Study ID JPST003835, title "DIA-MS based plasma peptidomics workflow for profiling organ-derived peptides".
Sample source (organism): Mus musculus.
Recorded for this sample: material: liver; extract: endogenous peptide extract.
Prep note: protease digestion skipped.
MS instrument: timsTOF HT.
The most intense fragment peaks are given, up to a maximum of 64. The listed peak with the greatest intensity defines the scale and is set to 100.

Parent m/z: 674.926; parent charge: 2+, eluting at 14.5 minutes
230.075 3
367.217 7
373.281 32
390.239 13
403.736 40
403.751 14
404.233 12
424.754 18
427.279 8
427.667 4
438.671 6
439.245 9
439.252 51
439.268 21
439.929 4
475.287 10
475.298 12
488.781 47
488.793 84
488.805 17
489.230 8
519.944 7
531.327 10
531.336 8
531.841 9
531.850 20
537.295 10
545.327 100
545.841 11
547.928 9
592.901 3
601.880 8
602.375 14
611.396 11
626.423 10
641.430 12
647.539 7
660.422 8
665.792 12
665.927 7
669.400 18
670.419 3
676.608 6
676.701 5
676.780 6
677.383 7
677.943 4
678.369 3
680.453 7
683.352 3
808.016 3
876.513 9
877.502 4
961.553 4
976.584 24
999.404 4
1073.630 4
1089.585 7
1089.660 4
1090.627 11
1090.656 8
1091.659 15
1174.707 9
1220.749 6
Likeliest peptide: VVARGVSHAVLLK
Probability correct: 90%
Mods: none
Chemical formula: C61H109N19O15
Explained intensity: 45%
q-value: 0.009
Protein: All-trans-retinol 13,14-reductase (Retsat, Q64FW2)
Taxon: Mus musculus
Stretches of unproven order: V1-S7
Peak assignments:
373.281  y3
403.736  b8++
439.252  b9++
488.793  b10++
531.336  y10-H2O++
531.841  y10-H2O++ iso1
545.327  b11++
601.880  b12++
665.927  prec-H2O++
669.400  b7
680.453  y6
877.502  b9
976.584  b10
1089.660  b11